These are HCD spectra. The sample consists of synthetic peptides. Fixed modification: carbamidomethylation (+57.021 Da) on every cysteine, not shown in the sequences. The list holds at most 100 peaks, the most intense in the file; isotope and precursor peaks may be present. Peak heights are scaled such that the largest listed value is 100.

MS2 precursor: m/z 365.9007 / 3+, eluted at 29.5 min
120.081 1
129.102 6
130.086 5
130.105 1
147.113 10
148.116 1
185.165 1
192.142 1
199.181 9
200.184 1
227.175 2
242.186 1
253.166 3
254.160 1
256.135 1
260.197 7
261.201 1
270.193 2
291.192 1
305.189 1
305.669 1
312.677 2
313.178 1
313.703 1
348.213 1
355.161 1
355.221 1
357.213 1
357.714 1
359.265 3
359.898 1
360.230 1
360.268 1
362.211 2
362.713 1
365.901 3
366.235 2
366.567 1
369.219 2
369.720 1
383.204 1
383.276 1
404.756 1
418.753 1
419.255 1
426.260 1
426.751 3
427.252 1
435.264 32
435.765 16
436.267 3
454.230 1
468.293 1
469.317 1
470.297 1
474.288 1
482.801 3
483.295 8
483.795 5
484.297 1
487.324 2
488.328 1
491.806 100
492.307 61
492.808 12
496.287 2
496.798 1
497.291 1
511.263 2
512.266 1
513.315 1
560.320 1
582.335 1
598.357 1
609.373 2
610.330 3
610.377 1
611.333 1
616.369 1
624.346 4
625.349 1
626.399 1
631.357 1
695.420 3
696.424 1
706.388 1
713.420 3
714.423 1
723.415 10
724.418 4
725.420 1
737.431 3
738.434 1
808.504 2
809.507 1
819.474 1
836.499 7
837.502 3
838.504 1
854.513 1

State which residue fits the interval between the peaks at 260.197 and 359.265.
The two peaks differ by 99.068; this matches valine (V), residue mass 99.068.

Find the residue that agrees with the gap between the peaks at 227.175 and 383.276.
The two peaks differ by 156.101; this matches arginine (R), residue mass 156.101.

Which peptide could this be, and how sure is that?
{"LLRPEQVLK": 0.99}

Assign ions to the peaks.
147.113 -> y(1)+, 260.197 -> y(2)+, 359.265 -> y(3)+, 487.324 -> y(4)+, 616.369 -> y(5)+, 713.420 -> y(6)+, 357.213 -> y(6)++, 435.264 -> y(7)++, 491.806 -> y(8)++, 227.175 -> b(2)+, 383.276 -> b(3)+, 192.142 -> b(3)++, 609.373 -> b(5)+, 305.189 -> b(5)++, 737.431 -> b(6)+, 369.219 -> b(6)++, 836.499 -> b(7)+, 418.753 -> b(7)++, 129.102 -> y(1)-H2O+, 130.086 -> y(1)-NH3+, 242.186 -> y(2)-H2O+, 470.297 -> y(4)-NH3+, 598.357 -> y(5)-H2O+, 426.260 -> y(7)-H2O++, 426.751 -> y(7)-NH3++, 482.801 -> y(8)-H2O++, 483.295 -> y(8)-NH3++, 819.474 -> b(7)-NH3+, 199.181 -> a(2)+, 808.504 -> a(7)+, 359.898 -> precursor-H2O+++, 360.230 -> precursor-NH3+++, 365.901 -> precursor+++, 254.160 -> internal RP, 270.193 -> internal LR, 355.161 -> internal PEQ, 383.204 -> internal RPE, 454.230 -> internal PEQV, 496.287 -> internal LRPE, 511.263 -> internal RPEQ, 130.105 -> y(1)-H2O+ isotope, 148.116 -> y(1)+ isotope, 200.184 -> a(2)+ isotope, 261.201 -> y(2)+ isotope, 357.714 -> y(6)++ isotope, 360.268 -> y(3)+ isotope, 366.235 -> precursor+++ isotope, 366.567 -> precursor+++ 2nd isotope, 369.720 -> b(6)++ isotope, 419.255 -> b(7)++ isotope, 427.252 -> y(7)-NH3++ isotope, 435.765 -> y(7)++ isotope, 436.267 -> y(7)++ 2nd isotope, 483.795 -> y(8)-NH3++ isotope, 484.297 -> y(8)-NH3++ 2nd isotope, 488.328 -> y(4)+ isotope, 492.307 -> y(8)++ isotope, 492.808 -> y(8)++ 2nd isotope, 497.291 -> internal LRPE isotope, 512.266 -> internal RPEQ isotope, 610.377 -> b(5)+ isotope, 714.423 -> y(6)+ isotope, 738.434 -> b(6)+ isotope, 809.507 -> a(7)+ isotope, 837.502 -> b(7)+ isotope, 838.504 -> b(7)+ 2nd isotope

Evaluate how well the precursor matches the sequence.
Theory gives m/z 365.9010; the error is then -0.8 ppm.

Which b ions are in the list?
b2, b3, b5, b6 and b7.

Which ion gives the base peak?
The ion y(8)++ gives the peak at m/z 491.806; it corresponds to the last 8 residues (LRPEQVLK), charge 2+.

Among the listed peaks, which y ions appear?
y1, y2, y3, y4, y5, y6, y7 and y8.